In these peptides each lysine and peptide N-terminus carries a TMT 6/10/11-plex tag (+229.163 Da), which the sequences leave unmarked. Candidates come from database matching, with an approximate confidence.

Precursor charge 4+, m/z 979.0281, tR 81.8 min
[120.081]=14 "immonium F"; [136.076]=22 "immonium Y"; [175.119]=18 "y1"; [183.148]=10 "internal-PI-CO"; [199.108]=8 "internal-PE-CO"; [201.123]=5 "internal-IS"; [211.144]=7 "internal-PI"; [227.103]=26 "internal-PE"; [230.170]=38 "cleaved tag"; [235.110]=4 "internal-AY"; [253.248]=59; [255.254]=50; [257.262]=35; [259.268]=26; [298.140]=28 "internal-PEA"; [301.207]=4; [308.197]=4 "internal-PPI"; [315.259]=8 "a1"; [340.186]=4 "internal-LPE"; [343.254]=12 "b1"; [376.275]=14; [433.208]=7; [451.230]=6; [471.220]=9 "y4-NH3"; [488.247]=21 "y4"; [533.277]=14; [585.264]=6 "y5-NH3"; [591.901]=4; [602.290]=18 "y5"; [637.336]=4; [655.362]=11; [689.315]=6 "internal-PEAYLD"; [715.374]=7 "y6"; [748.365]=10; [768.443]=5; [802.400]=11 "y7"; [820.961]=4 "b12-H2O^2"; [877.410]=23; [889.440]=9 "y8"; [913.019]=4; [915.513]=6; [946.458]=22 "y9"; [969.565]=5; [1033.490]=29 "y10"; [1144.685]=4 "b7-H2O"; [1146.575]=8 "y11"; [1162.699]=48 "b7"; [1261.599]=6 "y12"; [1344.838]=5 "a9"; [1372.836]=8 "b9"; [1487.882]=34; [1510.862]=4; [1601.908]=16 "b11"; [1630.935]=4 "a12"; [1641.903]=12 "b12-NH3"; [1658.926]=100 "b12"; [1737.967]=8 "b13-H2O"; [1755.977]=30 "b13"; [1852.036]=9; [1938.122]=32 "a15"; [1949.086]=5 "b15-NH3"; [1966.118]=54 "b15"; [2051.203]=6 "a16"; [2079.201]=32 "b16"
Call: IFNGSGKPIDNGPPILPEAYLDISGSSINPSER
Reliability: 0.99
Formula: C169[13C]8H280N42[15N]2O55
Calculated mass: 3912.0675 Da
Precursor error: +4.0 ppm
Intensity explained: 69%
Bonds covered: 18 of 32
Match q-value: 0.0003
Observed mass: 3912.083 Da
Residues the ladder does not order: F2-K7, P8-I9, D10-N11, P14-I15, P17-L21, P30-E32

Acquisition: Source species: Lathyrus oleraceus subsp. oleraceus. Sample details: material: seed protein isolate. Enzyme used for proteolysis: trypsin. Tandem mass spectra were obtained on Q Exactive.